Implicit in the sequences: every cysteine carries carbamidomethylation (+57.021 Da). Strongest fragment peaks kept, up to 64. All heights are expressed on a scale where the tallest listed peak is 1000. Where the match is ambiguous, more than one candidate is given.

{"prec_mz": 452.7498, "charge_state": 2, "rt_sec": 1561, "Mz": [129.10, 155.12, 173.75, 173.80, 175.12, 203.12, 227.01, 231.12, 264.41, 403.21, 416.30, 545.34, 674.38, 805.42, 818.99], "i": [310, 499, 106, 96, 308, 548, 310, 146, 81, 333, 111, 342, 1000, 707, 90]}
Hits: {"VMEELKR": 0.99}
PTMs: none; Theoretical neutral mass: 903.4848 Da; Precursor error: +0.3 ppm; Matched intensity: 70%; Cleavages seen: 5 of 6; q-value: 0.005; Neutral mass: 903.485 Da
Labelled peaks: y1 (175.12) | y3 (416.30) | y4 (545.34) | y5 (674.38) | y6 (805.42) | y6++ (403.21) | b2 (231.12) | a2 (203.12)

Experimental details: The biological material was derived from Homo sapiens. Recorded for this sample: treatment: bait: KAT6A-TIF2 fusion. The protein sample was treated with trypsin for digestion. Instrument = Orbitrap Exploris 480; fragmentation = HCD.